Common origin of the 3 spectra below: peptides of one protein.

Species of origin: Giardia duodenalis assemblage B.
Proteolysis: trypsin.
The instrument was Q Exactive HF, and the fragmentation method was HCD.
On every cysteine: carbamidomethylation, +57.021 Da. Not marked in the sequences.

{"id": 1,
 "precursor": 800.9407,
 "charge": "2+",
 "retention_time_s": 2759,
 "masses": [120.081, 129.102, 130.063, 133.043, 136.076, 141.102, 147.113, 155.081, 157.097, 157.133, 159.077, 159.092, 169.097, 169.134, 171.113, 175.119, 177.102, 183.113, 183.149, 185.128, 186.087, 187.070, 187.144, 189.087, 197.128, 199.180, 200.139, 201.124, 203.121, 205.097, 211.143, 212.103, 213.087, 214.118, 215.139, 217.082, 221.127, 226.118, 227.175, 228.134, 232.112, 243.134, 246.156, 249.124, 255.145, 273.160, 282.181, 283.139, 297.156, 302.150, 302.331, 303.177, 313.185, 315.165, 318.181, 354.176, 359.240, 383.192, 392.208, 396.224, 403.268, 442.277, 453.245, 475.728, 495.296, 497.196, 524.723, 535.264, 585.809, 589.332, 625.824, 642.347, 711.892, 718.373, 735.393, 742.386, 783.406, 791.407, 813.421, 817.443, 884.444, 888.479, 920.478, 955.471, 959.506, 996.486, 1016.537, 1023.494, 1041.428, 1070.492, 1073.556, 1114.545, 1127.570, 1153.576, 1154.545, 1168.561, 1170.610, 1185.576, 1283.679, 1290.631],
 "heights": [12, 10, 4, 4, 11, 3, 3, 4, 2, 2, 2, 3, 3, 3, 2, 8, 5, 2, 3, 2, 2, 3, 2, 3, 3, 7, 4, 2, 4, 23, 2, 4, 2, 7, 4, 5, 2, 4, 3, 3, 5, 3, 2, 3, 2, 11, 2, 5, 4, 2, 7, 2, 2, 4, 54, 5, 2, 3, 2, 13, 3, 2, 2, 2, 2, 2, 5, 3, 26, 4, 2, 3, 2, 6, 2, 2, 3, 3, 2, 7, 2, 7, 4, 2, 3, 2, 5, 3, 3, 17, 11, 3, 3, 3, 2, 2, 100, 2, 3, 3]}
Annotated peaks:
120.081  immonium F
155.081  PG internal
157.133  IA-CO internal
171.113  AV internal
175.119  y1
177.102  a2
183.149  IP-CO internal
185.128  IA internal
186.087  GGA internal
199.180  II-CO internal
205.097  b2
211.143  IP internal
212.103  PGG internal
215.139  EI-CO internal
227.175  II internal
243.134  EI internal
246.156  y2
283.139  PGGA internal
318.181  b3
354.176  PGGAA internal
359.240  y3
453.245  PGGAAV internal
585.809  y12²⁺
589.332  y5
642.347  y13²⁺
718.373  y6
817.443  y7
888.479  y8
959.506  y9
1016.537  y10
1073.556  y11
1153.576  y12-NH3
1170.610  y12
Candidates, best first:
1. GFIIPGGAAVETEIAR | 0.99

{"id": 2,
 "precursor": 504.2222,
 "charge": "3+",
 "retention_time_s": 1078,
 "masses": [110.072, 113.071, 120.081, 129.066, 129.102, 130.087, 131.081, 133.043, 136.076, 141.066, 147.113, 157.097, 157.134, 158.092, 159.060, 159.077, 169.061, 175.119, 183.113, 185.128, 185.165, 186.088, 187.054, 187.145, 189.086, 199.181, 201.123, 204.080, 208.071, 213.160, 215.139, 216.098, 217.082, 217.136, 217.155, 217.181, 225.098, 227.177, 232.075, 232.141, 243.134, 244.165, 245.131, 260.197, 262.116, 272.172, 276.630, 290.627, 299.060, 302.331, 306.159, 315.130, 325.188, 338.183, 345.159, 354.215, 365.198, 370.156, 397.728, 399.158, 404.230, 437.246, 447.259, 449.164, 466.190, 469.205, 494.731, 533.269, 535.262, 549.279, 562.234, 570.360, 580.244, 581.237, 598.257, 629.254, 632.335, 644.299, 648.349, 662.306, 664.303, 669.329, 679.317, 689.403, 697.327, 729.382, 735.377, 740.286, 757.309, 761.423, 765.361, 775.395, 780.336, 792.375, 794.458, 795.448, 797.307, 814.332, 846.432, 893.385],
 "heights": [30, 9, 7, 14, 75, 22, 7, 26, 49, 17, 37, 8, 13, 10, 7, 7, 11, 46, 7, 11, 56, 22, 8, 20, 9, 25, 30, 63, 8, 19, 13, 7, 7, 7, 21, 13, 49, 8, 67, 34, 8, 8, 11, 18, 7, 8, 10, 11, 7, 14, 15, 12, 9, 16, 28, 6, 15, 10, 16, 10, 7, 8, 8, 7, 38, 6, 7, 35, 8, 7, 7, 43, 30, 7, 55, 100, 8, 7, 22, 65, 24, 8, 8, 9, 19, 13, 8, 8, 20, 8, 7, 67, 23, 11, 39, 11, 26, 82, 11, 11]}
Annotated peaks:
110.072  immonium H
133.043  immonium C(cam)
136.076  immonium Y
158.092  y1-NH3
175.119  y1
225.098  b2
262.116  b5-H2O²⁺
290.627  b6-H2O²⁺
306.159  y2
315.130  y4²⁺
399.158  y6-NH3²⁺
449.164  y3-NH3
466.190  y3
580.244  b6-H2O
598.257  b6
629.254  y4
669.329  a7
679.317  b7-H2O
697.327  b7
740.286  y5-NH3
757.309  y5
797.307  y6-NH3
814.332  y6
Candidates, best first:
1. SHSQTGVGQYCMR | 0.99
Likely also present: CAIESVDGR, 2+, precursor 503.73. Ions: b2 232.075, y2 232.141, b3 345.159, y5 533.269, y6 662.306, y7 775.395, y8 846.432

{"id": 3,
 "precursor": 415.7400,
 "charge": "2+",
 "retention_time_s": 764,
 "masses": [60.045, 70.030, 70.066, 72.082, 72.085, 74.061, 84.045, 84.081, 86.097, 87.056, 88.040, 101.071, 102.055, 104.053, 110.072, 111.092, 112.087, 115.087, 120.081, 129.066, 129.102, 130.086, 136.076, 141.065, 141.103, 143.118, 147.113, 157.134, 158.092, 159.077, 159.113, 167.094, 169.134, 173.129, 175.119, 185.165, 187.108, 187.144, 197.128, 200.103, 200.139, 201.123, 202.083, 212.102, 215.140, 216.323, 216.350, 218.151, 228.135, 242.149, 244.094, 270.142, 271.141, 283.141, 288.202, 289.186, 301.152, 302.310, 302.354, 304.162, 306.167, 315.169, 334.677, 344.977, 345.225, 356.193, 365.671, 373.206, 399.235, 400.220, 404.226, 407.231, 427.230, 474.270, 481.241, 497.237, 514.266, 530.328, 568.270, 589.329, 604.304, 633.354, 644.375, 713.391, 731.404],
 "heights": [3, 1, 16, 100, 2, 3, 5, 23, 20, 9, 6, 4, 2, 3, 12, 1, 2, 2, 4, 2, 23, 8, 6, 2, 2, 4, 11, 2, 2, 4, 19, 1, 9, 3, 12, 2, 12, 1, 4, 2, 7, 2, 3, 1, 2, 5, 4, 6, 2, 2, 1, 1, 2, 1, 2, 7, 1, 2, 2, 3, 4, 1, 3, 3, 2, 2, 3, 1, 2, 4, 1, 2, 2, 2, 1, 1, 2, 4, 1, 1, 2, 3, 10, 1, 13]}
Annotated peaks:
60.045  immonium S
72.082  immonium V
84.045  immonium Q-NH3
84.081  immonium K-NH3
86.097  immonium L/I
87.056  immonium N
101.071  immonium Q
129.102  y1-H2O
130.086  y1-NH3
147.113  y1
159.113  a2
187.108  b2
200.103  QA internal
200.139  y2-H2O
201.123  y2-NH3
202.083  SN internal
218.151  y2
228.135  NI internal
242.149  IQ internal
271.141  QAA internal
283.141  b3-H2O
289.186  y3
301.152  b3
315.169  SNI internal
356.193  NIQ internal
399.235  y4-H2O
400.220  y4-NH3
407.231  precursor-NH3²⁺
427.230  NIQA internal
530.328  y5
644.375  y6
713.391  y7-H2O
731.404  y7
Candidates, best first:
1. VSNIQAAK | 0.99

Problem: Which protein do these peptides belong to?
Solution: T-complex protein 1 subunit delta (QR46_0931, A0A132NYB3).

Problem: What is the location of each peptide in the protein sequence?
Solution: VSNIQAAK (18-25), GFIIPGGAAVETEIAR (397-412), SHSQTGVGQYCMR (418-430).

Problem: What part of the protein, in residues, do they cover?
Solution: Coverage 7% (37/518 residues).